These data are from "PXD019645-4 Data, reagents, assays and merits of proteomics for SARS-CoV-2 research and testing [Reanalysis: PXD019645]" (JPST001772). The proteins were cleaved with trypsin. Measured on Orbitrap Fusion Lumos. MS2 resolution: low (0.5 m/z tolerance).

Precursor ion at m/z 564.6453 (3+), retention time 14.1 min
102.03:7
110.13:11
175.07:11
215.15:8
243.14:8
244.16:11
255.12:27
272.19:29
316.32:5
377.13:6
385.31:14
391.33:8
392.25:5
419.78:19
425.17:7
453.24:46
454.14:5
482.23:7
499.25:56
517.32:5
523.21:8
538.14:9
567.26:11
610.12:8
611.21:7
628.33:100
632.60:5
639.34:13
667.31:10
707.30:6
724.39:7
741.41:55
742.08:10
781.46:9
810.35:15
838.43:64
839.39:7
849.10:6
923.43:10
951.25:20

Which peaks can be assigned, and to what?
y1 = 175.07, y4 = 499.25, y6 = 667.31, y7 = 781.46, y7 2+ = 391.33, y8 = 838.43, y8 2+ = 419.78, b7 = 741.41, y4-NH3 = 482.23, b7-NH3 = 724.39, a1 = 102.03, y8 M+1 = 839.39

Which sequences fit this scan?
EEGKLPSLGNAPAPRR, probability 0.95

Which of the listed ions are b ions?
b7.

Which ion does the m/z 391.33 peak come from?
The peak at m/z 391.33 is assigned to y7 2+, which represents the last 7 residues (NAPAPRR), charge 2+.